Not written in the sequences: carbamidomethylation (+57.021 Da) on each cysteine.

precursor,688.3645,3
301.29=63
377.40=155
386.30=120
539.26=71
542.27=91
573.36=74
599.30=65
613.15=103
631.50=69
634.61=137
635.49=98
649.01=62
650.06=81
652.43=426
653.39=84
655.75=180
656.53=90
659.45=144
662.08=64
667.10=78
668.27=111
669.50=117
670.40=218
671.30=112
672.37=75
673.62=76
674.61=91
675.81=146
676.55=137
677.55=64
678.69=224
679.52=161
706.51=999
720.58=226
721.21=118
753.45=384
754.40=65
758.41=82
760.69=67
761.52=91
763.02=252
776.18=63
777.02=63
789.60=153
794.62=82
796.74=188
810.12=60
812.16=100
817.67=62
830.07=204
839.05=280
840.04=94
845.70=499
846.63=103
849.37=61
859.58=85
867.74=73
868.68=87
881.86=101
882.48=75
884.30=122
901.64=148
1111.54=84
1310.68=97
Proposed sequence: VDNPLLPFEGDIPGGLQPGK
ID confidence: fairly confident, 90%
Formula: C94H147N23O29
Theoretical neutral mass: 2062.0735 Da
Precursor mass error: -0.9 ppm
Share of listed intensity explained: 35%
Bond coverage: 5 of 19
Neutral mass: 2062.072 Da
Order not fixed by the main ion series: V1-L5, P7-I12, P13-G15, L16-Q17, P18-K20
Peaks accounted for:
706.51: y14^2
652.43: b6
753.45: y8
763.02: y15^2
655.75: b12^2
377.40: y8^2
881.86: b17^2
1310.68: b12
542.27: y5
761.52: b15^2
653.39: b6+i
539.26: b5
754.40: y8+i
649.01: y13-H2O^2
849.37: y9-NH3

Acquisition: Derived from Magallana gigas. Digest: trypsin. Low-resolution MS/MS; allow 0.5 m/z on fragment masses.